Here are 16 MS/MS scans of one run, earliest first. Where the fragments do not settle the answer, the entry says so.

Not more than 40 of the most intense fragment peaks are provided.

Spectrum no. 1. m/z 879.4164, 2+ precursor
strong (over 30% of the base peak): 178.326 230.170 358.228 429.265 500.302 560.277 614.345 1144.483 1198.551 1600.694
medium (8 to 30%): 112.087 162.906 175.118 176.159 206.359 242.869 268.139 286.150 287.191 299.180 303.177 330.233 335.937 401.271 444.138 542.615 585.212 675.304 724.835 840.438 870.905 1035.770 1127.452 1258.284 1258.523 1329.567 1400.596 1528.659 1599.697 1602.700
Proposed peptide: [+229.1629]-GAAANPENEDQQ[+0.9840]QR
Confidence: 75%
Next best: [+229.1629]-GAAANPENEDQ[+0.9840]QQR, 25%
Same sequence; the site is what is uncertain.
What each peak is for the first candidate:
614.345  b5+
560.277  y4+
500.302  b4+
1144.483  y9+
429.265  b3+
230.170  intact tag
1198.551  b10+
358.228  b2+
175.118  y1+
303.177  y2+
840.438  b7+
675.304  y5+
1400.596  y12+
1329.567  y11+
287.191  b1+
1258.523  y10+
401.271  a3+
585.212  int. PENED
870.905  precursor-NH3++
330.233  a2+
1127.452  y9-NH3+
286.150  y2-NH3+
112.087  imm R-NH3

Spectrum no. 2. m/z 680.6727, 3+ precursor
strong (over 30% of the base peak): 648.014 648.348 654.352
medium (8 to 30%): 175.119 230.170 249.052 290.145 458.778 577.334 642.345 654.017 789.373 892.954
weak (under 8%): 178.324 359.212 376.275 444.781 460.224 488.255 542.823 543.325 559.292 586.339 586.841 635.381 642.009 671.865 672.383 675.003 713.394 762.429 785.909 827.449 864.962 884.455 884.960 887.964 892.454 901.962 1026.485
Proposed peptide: [+229.1629]-EEAK[+229.1629]PASPS[+79.9663]SVQ[+0.9840]DR
Confidence: 80%
What each peak is:
648.014  precursor-H3PO4+++
577.334  b7-H2O++
175.119  y1+
230.170  intact tag
458.778  b4++
290.145  y2+
884.960  b13-H3PO4++ isotope
1026.485  y10-H3PO4+
675.003  precursor-NH3+++
884.455  b13-H3PO4++
488.255  b2+
359.212  b1+
543.325  b6++ isotope
542.823  b6++
586.841  b7++ isotope
586.339  b7++
762.429  b11-H3PO4++
559.292  b3+

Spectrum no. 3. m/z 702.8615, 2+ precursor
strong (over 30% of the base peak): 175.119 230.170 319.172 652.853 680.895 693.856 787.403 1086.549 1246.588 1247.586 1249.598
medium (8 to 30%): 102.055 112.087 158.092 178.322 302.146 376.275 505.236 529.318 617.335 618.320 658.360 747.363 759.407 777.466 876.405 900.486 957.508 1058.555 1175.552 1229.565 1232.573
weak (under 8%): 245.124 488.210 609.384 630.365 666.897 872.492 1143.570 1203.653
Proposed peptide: [+229.1629]-AK[+100.0160]EELGEGSR
Confidence: 90%
What each peak is:
787.403  b4+
319.172  y3+
230.170  intact tag
1086.549  b7+
693.856  precursor-H2O++
175.119  y1+
618.320  y6+
658.360  b3+
900.486  b5+
529.318  b2+
957.508  b6+
747.363  y7+
1058.555  a7+
302.146  y3-NH3+
759.407  a4+
876.405  y8+
505.236  y5+
158.092  y1-NH3+
102.055  imm E
112.087  imm R-NH3
872.492  a5+
488.210  y5-NH3+
1143.570  b8+
630.365  a3+
245.124  y2-NH3+

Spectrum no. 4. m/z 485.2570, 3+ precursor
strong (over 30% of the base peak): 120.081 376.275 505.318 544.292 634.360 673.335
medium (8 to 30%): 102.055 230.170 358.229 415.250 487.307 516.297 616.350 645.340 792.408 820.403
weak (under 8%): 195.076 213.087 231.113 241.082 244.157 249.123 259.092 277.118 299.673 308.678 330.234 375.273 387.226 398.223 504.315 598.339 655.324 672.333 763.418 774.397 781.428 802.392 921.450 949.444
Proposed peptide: [+229.1629]-QGEEFEQ[+0.9840]K[+229.1629]
Confidence: 99%
What each peak is:
673.335  b4+
505.318  y2+
120.081  imm F
376.275  y1+
544.292  b3+
634.360  y3+
645.340  a4+
820.403  b5+
616.350  y3-H2O+
102.055  imm E
415.250  b2+
230.170  intact tag
487.307  y2-H2O+
358.229  b1+
792.408  a5+
516.297  a3+
241.082  int. EE-H2O
249.123  int. EF-CO
781.428  y4+
277.118  int. EF
398.223  b2-NH3+
949.444  b6+
655.324  b4-H2O+
330.234  a1+
921.450  a6+
308.678  y3-H2O++
802.392  b5-H2O+
259.092  int. EE
763.418  y4-H2O+

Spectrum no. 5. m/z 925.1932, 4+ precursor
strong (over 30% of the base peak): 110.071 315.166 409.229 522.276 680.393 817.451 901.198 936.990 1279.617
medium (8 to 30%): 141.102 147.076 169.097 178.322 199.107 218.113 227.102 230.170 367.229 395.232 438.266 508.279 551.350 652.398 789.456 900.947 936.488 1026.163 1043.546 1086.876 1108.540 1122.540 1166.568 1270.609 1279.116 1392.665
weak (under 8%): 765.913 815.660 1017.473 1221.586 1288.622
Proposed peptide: [+229.1629]-HALEHPEPESEQNGLERPGSGRET[+79.9663]PQPIPAQ at M+1
Confidence: 60%
Next best: [+229.1629]-HALEHPEPESEQNGLERPGS[+79.9663]GRETPQPIPAQ at M+1, 15%; [+229.1629]-HALEHPEPES[+79.9663]EQN[+0.9840]GLERPGSGRETPQPIPAQ, 5%
What each peak is for the first candidate:
680.393  b4+
817.451  b5+
315.166  y3+
409.229  b5++
522.276  b7++
110.071  imm H
936.990  y18-H3PO4++ isotope
147.076  y1+
551.350  b3+
438.266  b2+
227.102  int. PE
789.456  a5+
199.107  int. PE-CO
508.279  y5-NH3+
218.113  y2+
367.229  b1+
936.488  y18-H3PO4++
230.170  intact tag
169.097  int. PA
652.398  a4+
141.102  int. PA-CO
1043.546  b7+

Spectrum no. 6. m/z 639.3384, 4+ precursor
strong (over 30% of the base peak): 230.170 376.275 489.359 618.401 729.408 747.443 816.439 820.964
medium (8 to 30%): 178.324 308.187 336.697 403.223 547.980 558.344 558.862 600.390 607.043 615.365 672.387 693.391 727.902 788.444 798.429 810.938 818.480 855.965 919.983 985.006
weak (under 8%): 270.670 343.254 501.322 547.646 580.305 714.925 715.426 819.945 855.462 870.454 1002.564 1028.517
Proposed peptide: [+229.1629]-LGTGGGGSPDK[+229.1629]SPS[+79.9663]AQ[+0.9840]ELK[+229.1629]
Confidence: 90%
What each peak is:
376.275  y1+
489.359  y2+
816.439  b8+
618.401  y3+
729.408  b7+
230.170  intact tag
747.443  y4+
820.964  y11-H3PO4++
727.902  b12-H2O++
788.444  a8+
672.387  b6+
615.365  b5+
818.480  y5+
558.344  b4+
855.965  b15-H3PO4++ isotope
693.391  b11++
600.390  y3-H2O+
798.429  b8-H2O+
919.983  b16-H3PO4++
715.426  y9-H3PO4++ isotope
580.305  y11+++
714.925  y9-H3PO4++
819.945  b14-H3PO4++
501.322  b3+
855.462  b15-H3PO4++
1028.517  b10+
343.254  b1+

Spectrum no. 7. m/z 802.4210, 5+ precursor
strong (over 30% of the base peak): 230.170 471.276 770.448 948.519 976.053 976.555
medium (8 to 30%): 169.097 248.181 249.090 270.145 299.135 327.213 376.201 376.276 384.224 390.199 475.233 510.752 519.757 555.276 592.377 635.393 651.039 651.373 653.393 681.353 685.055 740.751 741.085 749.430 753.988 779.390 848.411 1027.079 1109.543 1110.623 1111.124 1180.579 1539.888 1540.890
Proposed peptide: [+229.1629]-TAS[+79.9663]PLSTAAATM[+15.9949]VSSSPATPSNIPHK[+229.1629]PSQ[+0.9840]STAK[+229.1629]
Confidence: 90%
What each peak is:
770.448  y10++
976.555  y14++ isotope
948.519  y7+
976.053  y14++
230.170  intact tag
471.276  b3-H3PO4+
779.390  b5+
1111.124  y17++ isotope
741.085  y17+++ isotope
653.393  y8++
651.373  y14+++ isotope
376.276  y1+
848.411  b6-H2O+
270.145  int. PAT
299.135  int. PSN
651.039  y14+++
169.097  int. PA
592.377  int. PHK[+229.1629]
249.090  int. TM[+15.9949]
1109.543  b9+
1110.623  y17++
1540.890  y10+ isotope
635.393  y4+
1180.579  b10+
1539.888  y10+
740.751  y17+++

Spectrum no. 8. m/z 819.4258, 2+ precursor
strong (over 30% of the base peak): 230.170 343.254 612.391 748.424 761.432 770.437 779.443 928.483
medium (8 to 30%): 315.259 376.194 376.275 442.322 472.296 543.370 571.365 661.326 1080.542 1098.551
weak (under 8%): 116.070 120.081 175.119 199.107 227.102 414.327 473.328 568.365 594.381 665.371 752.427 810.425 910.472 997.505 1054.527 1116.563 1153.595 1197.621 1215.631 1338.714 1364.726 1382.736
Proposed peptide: [+229.1629]-LVTSPGLGVQ[+0.9840]GS[+79.9663]GR
Confidence: 40%
What each peak is:
770.437  precursor-H3PO4++
230.170  intact tag
612.391  b4-H2O+
343.254  b1+
442.322  b2+
315.259  a1+
1098.551  y12-H3PO4+
543.370  b3+
175.119  y1+
1197.621  y13-H3PO4+
997.505  y11-H3PO4+
810.425  precursor-H2O++
414.327  a2+
910.472  y10-H3PO4+

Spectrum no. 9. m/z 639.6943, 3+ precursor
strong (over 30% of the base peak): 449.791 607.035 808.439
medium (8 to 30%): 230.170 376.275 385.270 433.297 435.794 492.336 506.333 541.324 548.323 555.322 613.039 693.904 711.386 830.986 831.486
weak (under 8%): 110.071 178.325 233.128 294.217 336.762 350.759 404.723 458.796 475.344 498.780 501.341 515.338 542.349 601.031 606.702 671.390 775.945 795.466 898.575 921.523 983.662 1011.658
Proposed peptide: [+229.1629]-K[+229.1629]LS[+79.9663]ELPYNGK[+229.1629] at M+1
Confidence: 60%
Next best: [+229.1629]-K[+229.1629]LSELPY[+79.9663]N[+0.9840]GK[+229.1629], 10%
What each peak is for the first candidate:
607.035  precursor-H3PO4+++ isotope
449.791  b4-H3PO4++
230.170  intact tag
433.297  y2+
506.333  b5-H3PO4++
376.275  y1+
385.270  b3-H3PO4++
555.322  b5++
1011.658  b5-H3PO4+
898.575  b4-H3PO4+
350.759  b2++
294.217  b1++
606.702  precursor-H3PO4+++
498.780  b4++

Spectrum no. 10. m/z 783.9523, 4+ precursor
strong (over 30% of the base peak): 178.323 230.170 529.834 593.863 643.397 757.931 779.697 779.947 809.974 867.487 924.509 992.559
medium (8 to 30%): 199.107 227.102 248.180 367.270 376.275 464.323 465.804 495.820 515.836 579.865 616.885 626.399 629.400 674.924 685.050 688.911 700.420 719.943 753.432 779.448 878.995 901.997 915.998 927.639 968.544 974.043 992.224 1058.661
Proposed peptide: [+229.1629]-VK[+229.1629]LEQQ[+0.9840]VDDLEGSLEQEK[+229.1629]K[+229.1629]
Confidence: 40%
Next best: [+229.1629]-VK[+229.1629]LEQ[+0.9840]QVDDLEGSLEQEK[+229.1629]K[+229.1629], 40%
Same sequence; the site is what is uncertain.
What each peak is for the first candidate:
779.697  precursor-NH3++++
779.947  precursor-NH3++++ isotope
230.170  intact tag
809.974  y10++
757.931  b9++
867.487  y11++
688.911  y8++
779.448  precursor-H2O++++
376.275  y1+
616.885  y6++
753.432  y9++
700.420  b8++
878.995  b11++
495.820  y4++
367.270  y2++
915.998  y12-H2O++

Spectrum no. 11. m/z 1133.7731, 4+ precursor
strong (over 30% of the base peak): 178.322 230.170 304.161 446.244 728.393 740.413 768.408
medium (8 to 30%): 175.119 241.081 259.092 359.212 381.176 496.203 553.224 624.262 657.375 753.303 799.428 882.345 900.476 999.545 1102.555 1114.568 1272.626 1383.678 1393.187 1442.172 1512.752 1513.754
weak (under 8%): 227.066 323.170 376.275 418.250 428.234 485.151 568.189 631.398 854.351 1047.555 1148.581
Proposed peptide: [+229.1629]-ESPPQPPADDGAEEPGSETSDAK[+229.1629]ST[+79.9663]PTAEDVTAPLVDER at M+1
Confidence: 35%
Next best: [+229.1629]-ESPPQPPADDGAEEPGSETSDAK[+229.1629]S[+79.9663]TPTAEDVTAPLVDER at M+1, 15%; [+229.1629]-ESPPQPPADDGAEEPGSETS[+79.9663]DAK[+229.1629]STPTAEDVTAPLVDER at M+1, 15%; [+229.1629]-ESPPQPPADDGAEEPGS[+79.9663]ETSDAK[+229.1629]STPTAEDVTAPLVDER at M+1, 15%
Same sequence; the site is what is uncertain.
What each peak is for the first candidate:
768.408  b5+
304.161  y2+
740.413  a5+
230.170  intact tag
446.244  b2+
728.393  y6+
1513.754  y14+ isotope
359.212  b1+
1512.752  y14+
999.545  y9+
900.476  y8+
381.176  int. PPAD
496.203  int. PPADD
259.092  int. EE
799.428  y7+
175.119  y1+
1114.568  y10+
241.081  int. EE-H2O
553.224  int. PPADDG
1148.581  b9+
323.170  int. PPQ
418.250  a2+
428.234  b2-H2O+

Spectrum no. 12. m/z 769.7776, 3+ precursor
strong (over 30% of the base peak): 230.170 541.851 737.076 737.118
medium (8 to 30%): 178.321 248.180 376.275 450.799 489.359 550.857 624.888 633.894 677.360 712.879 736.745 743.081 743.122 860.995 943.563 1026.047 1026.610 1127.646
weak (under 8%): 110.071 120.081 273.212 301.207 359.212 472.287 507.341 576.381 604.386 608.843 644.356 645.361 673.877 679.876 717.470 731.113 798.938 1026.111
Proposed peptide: [+229.1629]-EALK[+229.1629]ISPS[+79.9663]PELN[+0.9840]LK[+229.1629]
Confidence: 85%
What each peak is:
737.118  precursor-H3PO4+++
541.851  b6-H2O++
230.170  intact tag
376.275  y1+
943.563  y6+
489.359  y2+
860.995  b12-H3PO4++
450.799  b4++
550.857  b6++
633.894  b8-H3PO4++
604.386  y3+
359.212  b1+
717.470  y4+
507.341  b5++
673.877  b8-H2O++
472.287  y6++

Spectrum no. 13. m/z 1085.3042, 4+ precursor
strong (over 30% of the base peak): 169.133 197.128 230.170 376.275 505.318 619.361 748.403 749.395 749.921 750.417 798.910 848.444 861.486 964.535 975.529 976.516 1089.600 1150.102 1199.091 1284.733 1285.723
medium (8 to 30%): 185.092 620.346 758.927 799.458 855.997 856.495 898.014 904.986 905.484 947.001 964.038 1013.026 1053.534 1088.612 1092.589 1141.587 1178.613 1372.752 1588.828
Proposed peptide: [+229.1629]-K[+229.1629]RNS[+79.9663]LESQDVLTN[+0.9840]QEDGPSISESPVLNIENEK[+229.1629]
Confidence: 90%
What each peak is:
748.403  y4+
376.275  y1+
619.361  y3+
505.318  y2+
750.417  b9-H3PO4++ isotope
230.170  intact tag
798.910  b9++
861.486  y5+
1150.102  b16-H3PO4++
749.921  b9-H3PO4++
169.133  int. PV-CO
975.529  y6+
197.128  int. PV
848.444  b10++
964.535  b13-H3PO4++ isotope
1284.733  y9+
1199.091  b16++
856.495  b11-H3PO4++ isotope
905.484  b11++ isotope
1178.613  b17-H3PO4++
964.038  b13-H3PO4++
1092.589  b15-H3PO4++
947.001  b12-NH3++
904.986  b11++
855.997  b11-H3PO4++
1088.612  y7+
1013.026  b13++
799.458  b10-H3PO4++
185.092  int. PS

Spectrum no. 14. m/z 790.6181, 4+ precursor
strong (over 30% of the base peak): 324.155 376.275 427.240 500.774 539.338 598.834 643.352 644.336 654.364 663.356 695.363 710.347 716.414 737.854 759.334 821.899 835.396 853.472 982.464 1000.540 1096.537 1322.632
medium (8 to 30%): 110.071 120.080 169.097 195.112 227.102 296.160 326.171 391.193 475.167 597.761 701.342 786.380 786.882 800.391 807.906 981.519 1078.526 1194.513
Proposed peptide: [+229.1629]-ANTLSHFPVEC[+45.9877]PAPPEPAQS[+79.9663]SPGVSQ[+0.9840]R
Confidence: 90%
What each peak is:
1000.540  b7+
737.854  b11++
500.774  b7++
663.356  b10++
821.899  b13++
324.155  int. PPE
644.336  y6+
853.472  b6+
427.240  b6++
1096.537  y11-H3PO4+
716.414  b5+
598.834  b9++
759.334  y14++
710.347  y14-H3PO4++
1322.632  y13-H3PO4+
326.171  int. PVE
1194.513  y11+
786.882  b12++ isotope
475.167  int. PVEC[+45.9877]
195.112  int. PP
120.080  imm F
597.761  y11++
227.102  int. PE
391.193  y3+
110.071  imm H
786.380  b12++
169.097  int. PA
800.391  y8-H3PO4+

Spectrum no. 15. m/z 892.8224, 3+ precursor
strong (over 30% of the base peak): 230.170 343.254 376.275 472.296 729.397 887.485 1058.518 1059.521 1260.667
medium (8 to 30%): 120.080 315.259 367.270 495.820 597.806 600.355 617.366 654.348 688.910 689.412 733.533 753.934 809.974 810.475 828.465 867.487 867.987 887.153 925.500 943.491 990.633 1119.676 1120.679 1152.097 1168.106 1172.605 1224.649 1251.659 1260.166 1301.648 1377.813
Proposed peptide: [+229.1629]-LEQQ[+0.9840]VDDLEGSLEQEK[+229.1629]K[+229.1629]
Confidence: 98%
What each peak is:
230.170  intact tag
1059.521  b7+ isotope
887.485  precursor-NH3+++ isotope
1058.518  b7+
376.275  y1+
472.296  b2+
729.397  b4+
343.254  b1+
689.412  y8++ isotope
943.491  b6+
867.987  y11++ isotope
887.153  precursor-NH3+++
315.259  a1+
688.910  y8++
600.355  b3+
828.465  b5+
367.270  y2++
1120.679  y5+ isotope
733.533  y2+
495.820  y4++
1119.676  y5+
990.633  y4+
867.487  y11++
809.974  y10++

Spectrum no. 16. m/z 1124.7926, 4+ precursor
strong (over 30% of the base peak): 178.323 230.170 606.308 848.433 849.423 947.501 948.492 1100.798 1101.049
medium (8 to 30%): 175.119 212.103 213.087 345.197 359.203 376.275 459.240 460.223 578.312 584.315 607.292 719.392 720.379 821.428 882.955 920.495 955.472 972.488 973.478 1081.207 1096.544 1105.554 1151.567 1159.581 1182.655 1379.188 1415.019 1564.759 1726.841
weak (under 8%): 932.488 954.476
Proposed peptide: [+229.1629]-DNFLEVPN[+0.9840]LS[+79.9663]DSVC[+45.9877]EDEEVK[+229.1629]ATFK[+229.1629]PGFSPQPSR
Confidence: 70%
Next best: [+229.1629]-DN[+0.9840]FLEVPNLS[+79.9663]DSVC[+45.9877]EDEEVK[+229.1629]ATFK[+229.1629]PGFSPQPSR, 15%
What each peak is for the first candidate:
848.433  b5+
947.501  b6+
230.170  intact tag
606.308  b3+
719.392  b4+
359.203  y3+
584.315  y5+
972.488  y9+
1159.581  b8+
175.119  y1+
459.240  b2+
345.197  b1+
578.312  a3+
955.472  y9-H2O+ isotope
954.476  y9-H2O+

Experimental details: Species: Mus musculus. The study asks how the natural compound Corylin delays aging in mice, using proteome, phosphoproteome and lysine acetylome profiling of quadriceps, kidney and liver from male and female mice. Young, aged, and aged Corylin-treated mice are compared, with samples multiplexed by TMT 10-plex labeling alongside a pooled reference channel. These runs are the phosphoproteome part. Sample details: strain: C57BL/6J; material: quadriceps muscle; extract: TiO2 phosphopeptide enrichment (acetyl-lysine flow-through); sex: female; mixed groups: young, aged, aged + Corylin, pooled reference. Protease for the digest: trypsin. Run on Orbitrap Fusion Lumos.